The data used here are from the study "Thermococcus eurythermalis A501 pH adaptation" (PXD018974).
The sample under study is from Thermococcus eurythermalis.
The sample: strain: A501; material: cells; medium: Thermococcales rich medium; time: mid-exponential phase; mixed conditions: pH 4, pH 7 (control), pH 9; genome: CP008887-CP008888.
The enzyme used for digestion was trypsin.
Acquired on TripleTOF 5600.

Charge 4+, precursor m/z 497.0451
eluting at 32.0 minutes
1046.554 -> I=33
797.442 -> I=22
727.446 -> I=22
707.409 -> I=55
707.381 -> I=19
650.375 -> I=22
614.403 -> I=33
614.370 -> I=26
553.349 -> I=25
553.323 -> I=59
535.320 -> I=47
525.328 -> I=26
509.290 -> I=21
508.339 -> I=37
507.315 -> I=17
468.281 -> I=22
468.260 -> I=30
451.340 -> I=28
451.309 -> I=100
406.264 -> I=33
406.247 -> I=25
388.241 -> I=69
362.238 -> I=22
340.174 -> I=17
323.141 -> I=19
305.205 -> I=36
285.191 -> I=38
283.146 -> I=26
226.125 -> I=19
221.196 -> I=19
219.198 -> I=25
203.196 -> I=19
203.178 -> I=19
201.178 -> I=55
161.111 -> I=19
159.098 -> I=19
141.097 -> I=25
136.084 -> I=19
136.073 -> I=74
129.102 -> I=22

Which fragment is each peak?
y(1) 451.309
immonium Y 136.073
b(2) 553.323
b(4) 707.409
b(2)-H2O 535.320
whole tag 305.205
b(1) 406.264
b(8) 1046.554
a(2) 525.328
y(2) 614.370
b(3) 650.375
y(3) 727.446

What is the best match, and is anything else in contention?
(+304.21)-TFPGPQGGVIIYK(+304.21) [0.99]

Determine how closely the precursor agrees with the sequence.
That is an error of -4.7 ppm, since the calculated m/z is 497.0475.